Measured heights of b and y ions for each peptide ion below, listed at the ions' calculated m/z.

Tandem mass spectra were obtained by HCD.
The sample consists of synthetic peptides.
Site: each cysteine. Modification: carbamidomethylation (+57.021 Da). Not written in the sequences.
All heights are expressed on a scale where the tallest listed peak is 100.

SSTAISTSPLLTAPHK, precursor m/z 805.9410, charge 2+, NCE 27
147.113 → 4.00 = y1
276.119 → 9.00 = b3
284.172 → 3.00 = y2
347.156 → 48.00 = b4
381.224 → 30.00 = y3
438.769 → 2.00 = y8(2+)
452.262 → 11.00 = y4
460.240 → 18.99 = b5
532.809 → 2.00 = y10(2+)
547.272 → 6.00 = b6
553.309 → 12.00 = y5
576.325 → 2.00 = y11(2+)
632.867 → 4.00 = y12(2+)
666.393 → 6.00 = y6
668.385 → 4.00 = y13(2+)
718.909 → 3.00 = y14(2+)
779.477 → 2.00 = y7
876.530 → 50.98 = y8
963.562 → 32.01 = y9
1064.610 → 32.01 = y10
1151.642 → 100.00 = y11
1264.726 → 27.00 = y12
1335.763 → 5.00 = y13

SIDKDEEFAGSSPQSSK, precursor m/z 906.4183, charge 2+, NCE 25
546.288 → 66.65 = y5
748.847 → 66.65 = y14(2+)
777.374 → 100.00 = y8
806.360 → 100.00 = y15(2+)
817.357 → 33.33 = b7
848.411 → 66.65 = y9
964.426 → 33.33 = b8
995.479 → 66.65 = y10
1035.463 → 66.65 = b9
1253.564 → 33.33 = y12
1368.591 → 66.65 = y13

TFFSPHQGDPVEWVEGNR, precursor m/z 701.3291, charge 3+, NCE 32
175.119 → 26.20 = y1
249.123 → 72.61 = b2
287.651 → 3.57 = y5(2+)
289.162 → 3.57 = y2
346.183 → 60.69 = y3
380.690 → 3.57 = y6(2+)
396.192 → 8.33 = b3
475.226 → 100.00 = y4
483.224 → 3.57 = b4
509.225 → 5.95 = b9(2+)
543.272 → 4.76 = y9(2+)
557.751 → 3.57 = b10(2+)
574.294 → 84.52 = y5
580.277 → 4.76 = b5
607.285 → 2.38 = b11(2+)
717.336 → 5.95 = b6
760.374 → 97.61 = y6
761.855 → 26.20 = y13(2+)
810.382 → 39.28 = y14(2+)
853.898 → 7.14 = y15(2+)
889.416 → 94.04 = y7
902.416 → 3.57 = b8
927.432 → 22.62 = y16(2+)
988.485 → 11.90 = y8
1017.442 → 46.44 = b9
1085.537 → 50.00 = y9
1114.495 → 7.14 = b10
1200.564 → 5.95 = y10
1213.564 → 9.52 = b11
1257.586 → 22.62 = y11
1342.606 → 21.42 = b12
1385.644 → 13.10 = y12
1522.703 → 3.57 = y13

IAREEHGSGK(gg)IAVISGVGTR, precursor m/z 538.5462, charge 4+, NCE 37
175.119 → 9.00 = y1
185.128 → 4.00 = b2
276.167 → 2.00 = y2
300.161 → 2.00 = b5(2+)
333.188 → 18.01 = y3
368.690 → 9.00 = b6(2+)
397.201 → 6.00 = b7(2+)
432.257 → 8.00 = y4
440.717 → 3.00 = b8(2+)
455.241 → 3.00 = b12(3+)
469.228 → 4.00 = b9(2+)
470.272 → 2.00 = b4
489.278 → 28.00 = y5
576.310 → 100.00 = y6
590.297 → 24.00 = b10(2+)
599.315 → 9.00 = b5
604.318 → 6.00 = y17(3+)
646.839 → 13.00 = b11(2+)
682.357 → 16.00 = b12(2+)
689.394 → 42.99 = y7
731.892 → 8.00 = b13(2+)
736.374 → 14.00 = b6
788.462 → 14.00 = y8
793.395 → 6.00 = b7
859.500 → 5.00 = y9
880.427 → 4.00 = b8
937.449 → 6.00 = b9

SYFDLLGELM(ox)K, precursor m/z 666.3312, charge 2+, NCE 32
147.113 → 4.88 = y1
251.103 → 70.75 = b2
294.148 → 29.27 = y2
398.171 → 9.75 = b3
407.232 → 26.83 = y3
513.198 → 24.39 = b4
536.275 → 9.75 = y4
593.296 → 100.00 = y5
626.282 → 7.32 = b5
706.380 → 60.99 = y6
819.464 → 34.16 = y7
934.491 → 46.34 = y8
1081.560 → 43.90 = y9

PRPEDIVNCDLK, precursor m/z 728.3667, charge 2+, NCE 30
147.113 → 29.00 = y1
254.161 → 37.99 = b2
260.197 → 56.98 = y2
354.687 → 1.00 = b6(2+)
375.224 → 7.00 = y3
461.243 → 4.00 = b8(2+)
480.257 → 6.00 = b4
535.254 → 7.00 = y4
541.258 → 3.00 = b9(2+)
553.263 → 7.00 = y9(2+)
595.283 → 32.01 = b5
598.772 → 41.99 = b10(2+)
601.790 → 4.00 = y10(2+)
649.297 → 17.00 = y5
655.314 → 8.00 = b11(2+)
679.840 → 3.00 = y11(2+)
708.367 → 16.00 = b6
748.366 → 7.00 = y6
807.436 → 28.00 = b7
861.450 → 17.00 = y7
921.479 → 17.00 = b8
976.477 → 5.00 = y8
1081.510 → 2.00 = b9
1196.536 → 100.00 = b10
1202.572 → 34.01 = y10
1309.620 → 26.00 = b11

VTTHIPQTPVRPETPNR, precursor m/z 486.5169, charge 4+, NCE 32
175.119 → 9.00 = y1
201.123 → 8.00 = b2
355.865 → 11.00 = y9(3+)
357.182 → 2.00 = y6(2+)
386.215 → 5.00 = y3
389.216 → 4.00 = b7(2+)
435.233 → 4.00 = y7(2+)
439.230 → 12.00 = b4
443.254 → 1.00 = b12(3+)
464.585 → 6.00 = y12(3+)
484.767 → 8.00 = y8(2+)
488.267 → 2.00 = b9(2+)
533.294 → 100.00 = y9(2+)
547.966 → 5.00 = y14(3+)
552.314 → 15.00 = b5
581.648 → 3.00 = y15(3+)
583.817 → 27.00 = y10(2+)
615.331 → 5.00 = y16(3+)
647.847 → 10.00 = y11(2+)
649.367 → 2.00 = b6
696.373 → 98.00 = y12(2+)
713.358 → 9.00 = y6
752.915 → 18.99 = y13(2+)
777.425 → 4.00 = b7
779.423 → 1.00 = b14(2+)
821.445 → 4.00 = y14(2+)

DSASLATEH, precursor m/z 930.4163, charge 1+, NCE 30
156.077 → 100.00 = y1
203.066 → 4.00 = b2
274.103 → 6.00 = b3
285.119 → 40.99 = y2
361.135 → 31.01 = b4
386.167 → 87.01 = y3
457.204 → 62.01 = y4
474.219 → 16.00 = b5
545.257 → 25.00 = b6
570.288 → 16.00 = y5
646.304 → 10.00 = b7
657.320 → 18.99 = y6
728.357 → 8.00 = y7
775.347 → 8.00 = b8
815.389 → 12.00 = y8

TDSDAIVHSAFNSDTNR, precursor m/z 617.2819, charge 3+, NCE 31
175.119 → 9.00 = y1
217.082 → 87.01 = b2
289.162 → 2.00 = y2
304.114 → 8.00 = b3
390.210 → 34.01 = y3
419.141 → 5.00 = b4
427.194 → 1.00 = y7(2+)
490.178 → 6.00 = b5
505.237 → 11.00 = y4
574.758 → 66.99 = y10(2+)
592.269 → 30.00 = y5
603.262 → 4.00 = b6
624.292 → 31.01 = y11(2+)
680.834 → 17.00 = y12(2+)
702.330 → 4.00 = b7
706.311 → 38.99 = y6
716.352 → 37.01 = y13(2+)
773.866 → 20.00 = y14(2+)
817.382 → 100.00 = y15(2+)
839.389 → 1.00 = b8
853.380 → 34.01 = y7
874.895 → 30.00 = y16(2+)
924.417 → 42.99 = y8
926.421 → 2.00 = b9
997.458 → 4.00 = b10
1011.449 → 81.01 = y9
1148.508 → 56.01 = y10
1247.576 → 21.00 = y11

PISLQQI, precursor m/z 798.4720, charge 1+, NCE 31
132.102 → 7.00 = y1
211.144 → 38.99 = b2
260.160 → 33.01 = y2
298.176 → 100.00 = b3
388.219 → 24.00 = y3
411.260 → 41.99 = b4
501.303 → 5.00 = y4
539.319 → 58.98 = b5
588.335 → 7.00 = y5
667.377 → 32.01 = b6